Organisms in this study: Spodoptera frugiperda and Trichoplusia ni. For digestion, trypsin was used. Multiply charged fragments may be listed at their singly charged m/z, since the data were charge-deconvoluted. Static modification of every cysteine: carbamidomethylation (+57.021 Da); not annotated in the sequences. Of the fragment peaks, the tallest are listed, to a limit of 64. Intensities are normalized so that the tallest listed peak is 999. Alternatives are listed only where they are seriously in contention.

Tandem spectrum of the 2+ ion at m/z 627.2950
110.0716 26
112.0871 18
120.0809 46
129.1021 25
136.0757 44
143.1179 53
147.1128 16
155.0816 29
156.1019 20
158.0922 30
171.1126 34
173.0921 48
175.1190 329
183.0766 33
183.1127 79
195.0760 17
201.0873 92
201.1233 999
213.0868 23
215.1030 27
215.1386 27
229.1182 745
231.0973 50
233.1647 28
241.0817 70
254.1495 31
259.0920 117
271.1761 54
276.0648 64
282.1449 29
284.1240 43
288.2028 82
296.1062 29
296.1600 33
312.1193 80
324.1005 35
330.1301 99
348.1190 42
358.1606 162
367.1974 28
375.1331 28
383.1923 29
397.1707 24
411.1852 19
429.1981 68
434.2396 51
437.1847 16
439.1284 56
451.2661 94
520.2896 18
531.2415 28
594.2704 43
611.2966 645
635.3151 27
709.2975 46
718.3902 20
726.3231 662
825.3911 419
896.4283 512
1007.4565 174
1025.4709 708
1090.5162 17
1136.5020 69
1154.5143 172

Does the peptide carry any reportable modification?
None.

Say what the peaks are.
y1+ +R at 175.1190 | y2+ +L at 288.2028 | y3+ +Y at 451.2661 | y4+ +C at 611.2966 | y5+ +D at 726.3231 | y6+ +V at 825.3911 | y7+ +A at 896.4283 | y8+ +E at 1025.4709 | y9+ +E at 1154.5143 | b2+ +VE at 229.1182 | b3+ +E at 358.1606 | b4+ +A at 429.1981 | y1-NH3+ at 158.0922 | y2-NH3+ at 271.1761 | y3-NH3+ at 434.2396 | y4-NH3+ at 594.2704 | y5-NH3+ at 709.2975 | y8-H2O+ at 1007.4565 | y9-H2O+ at 1136.5020 | b4-H2O+ at 411.1852 | a2+ at 201.1233 | AV-CO internal at 143.1179 | AV internal at 171.1126 | EA-CO internal at 173.0921 | EA-H2O internal at 183.0766 | EA internal at 201.0873 | VD internal at 215.1030 | EE-CO internal at 231.0973 | EE-H2O internal at 241.0817 | EE internal at 259.0920 | DC internal at 276.0648 | CY-CO internal at 296.1062 | EEA-H2O internal at 312.1193 | CY internal at 324.1005 | EEA internal at 330.1301 | VDC internal at 375.1331 | CYL internal at 437.1847 | DCY internal at 439.1284 | immonium R-NH3 at 112.0871 | immonium Y at 136.0757

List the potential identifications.
* VEEAVDCYLR: 0.99

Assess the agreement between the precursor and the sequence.
Calculation gives m/z 627.2952, hence an error of -0.3 ppm.

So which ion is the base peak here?
That's a2+ at m/z 201.1233, in other words the first 2 residues (VE), charge 1+, minus CO.

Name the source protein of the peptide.
Alpha-soluble NSF attachment protein (LOC118277927, A0A2H1VB03, Spodoptera frugiperda), residues 36 to 45.

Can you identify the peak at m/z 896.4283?
The peak at m/z 896.4283 comes from y7+, that is, the last 7 residues (AVDCYLR), charge 1+.